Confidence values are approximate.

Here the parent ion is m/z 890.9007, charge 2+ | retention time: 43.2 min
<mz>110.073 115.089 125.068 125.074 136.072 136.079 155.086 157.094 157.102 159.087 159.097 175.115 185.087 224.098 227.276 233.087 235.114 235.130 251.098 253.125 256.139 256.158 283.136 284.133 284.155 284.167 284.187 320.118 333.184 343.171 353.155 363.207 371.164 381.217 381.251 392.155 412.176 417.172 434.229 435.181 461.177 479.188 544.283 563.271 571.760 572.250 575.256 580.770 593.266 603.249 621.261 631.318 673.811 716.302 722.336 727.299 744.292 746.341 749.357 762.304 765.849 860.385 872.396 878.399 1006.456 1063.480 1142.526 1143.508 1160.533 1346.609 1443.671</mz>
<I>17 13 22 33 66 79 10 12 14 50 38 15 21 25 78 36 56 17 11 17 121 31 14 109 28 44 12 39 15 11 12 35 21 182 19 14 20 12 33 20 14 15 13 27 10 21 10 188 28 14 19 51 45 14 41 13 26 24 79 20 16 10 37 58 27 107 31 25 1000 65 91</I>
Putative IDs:
#1 YSSPWPGQEWETASR (prob. 0.99)
Modifications: none
Molecular formula: C80H109N21O26
Calculated monoisotopic mass: 1779.7853 Da
Matched intensity: 57%
Observed mass: 1779.787 Da
Cleavage: one end was not made by the enzyme
Order not fixed by the main ion series: Y1-S2, A13-R15
Explained peaks: 333.184 y3, 434.229 y4, 563.271 y5, 749.357 y6, 878.399 y7, 1006.456 y8, 1063.480 y9, 1160.533 y10, 580.770 y10++, 1346.609 y11, 673.811 y11++, 1443.671 y12, 722.336 y12++, 765.849 y13++, 251.098 b2, 435.181 b4, 621.261 b5, 860.385 y7-H2O, 1142.526 y10-H2O, 1143.508 y10-NH3, 571.760 y10-H2O++, 572.250 y10-NH3++, 320.118 b3-H2O, 417.172 b4-H2O, 603.249 b5-H2O, 593.266 a5, 727.299 int. PGQEWE

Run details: Proteolytic enzyme: trypsin. Fragmentation type: HCD.